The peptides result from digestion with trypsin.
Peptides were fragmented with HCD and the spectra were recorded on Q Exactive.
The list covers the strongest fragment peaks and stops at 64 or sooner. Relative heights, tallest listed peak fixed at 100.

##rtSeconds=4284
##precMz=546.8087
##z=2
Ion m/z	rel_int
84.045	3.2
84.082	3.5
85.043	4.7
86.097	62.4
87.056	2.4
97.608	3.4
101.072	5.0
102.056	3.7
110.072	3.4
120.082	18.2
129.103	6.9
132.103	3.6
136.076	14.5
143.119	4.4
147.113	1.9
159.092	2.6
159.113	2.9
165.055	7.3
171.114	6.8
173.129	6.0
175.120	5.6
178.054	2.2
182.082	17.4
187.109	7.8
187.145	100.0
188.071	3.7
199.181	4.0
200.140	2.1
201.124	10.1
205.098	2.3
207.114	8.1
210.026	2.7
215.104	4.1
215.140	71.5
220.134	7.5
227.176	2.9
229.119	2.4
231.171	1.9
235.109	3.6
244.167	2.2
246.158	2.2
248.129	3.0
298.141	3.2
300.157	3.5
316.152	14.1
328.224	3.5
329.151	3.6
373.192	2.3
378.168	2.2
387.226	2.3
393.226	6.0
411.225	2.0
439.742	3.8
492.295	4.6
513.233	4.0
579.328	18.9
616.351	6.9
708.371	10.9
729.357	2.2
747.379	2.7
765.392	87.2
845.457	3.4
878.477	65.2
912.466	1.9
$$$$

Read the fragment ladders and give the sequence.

The precursor has m/z 546.8087 and charge 2+, which gives a neutral mass of 1091.603 Da.

Start at 19.018 (water plus a proton) and follow the y series from the C-terminus:
y1 175.120: +156.102 = R
y2 246.158: +71.038 = A
y3 393.226: +147.068 = F
y4 492.295: +99.069 = V
y5 579.328: +87.033 = S
y6 708.371: +129.043 = E
y7 765.392: +57.021 = G
y8 878.477: +113.085 = L/I
What remains between the final y ion and the whole peptide (MH+)? 214.13 = maybe L/I + T; order not shown

For the b series, read from the N-terminus and start from a proton (1.007):
b2 215.140: +214.133 = maybe L/I + T; order not shown
b3 328.224: +113.084 = L/I

That gives <214.133>LGESVFAR; these steps do not settle the rest. L stands for leucine or isoleucine, which have the same mass.

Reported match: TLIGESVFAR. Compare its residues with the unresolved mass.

Gap 214.133 -> TL (214.132)
Calculated mass 1091.598 Da; observed 1091.603 Da.

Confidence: 0.99
Assignments:
ion	m/z
imm E-H2O	84.045
imm L/I	86.097
imm E	102.056
imm F	120.082
internal IG-CO	143.119
internal SV-CO	159.113
internal IG	171.114
y1	175.120
internal SV	187.109
a2	187.145
internal LI-CO	199.181
b2	215.140
internal LI	227.176
y2	246.158
internal ESV-H2O	298.141
internal IGE	300.157
internal ESV	316.152
b3	328.224
y3	393.226
y8++	439.742
y4	492.295
y5	579.328
y6	708.371
y7-H2O	747.379
y7	765.392
y8	878.477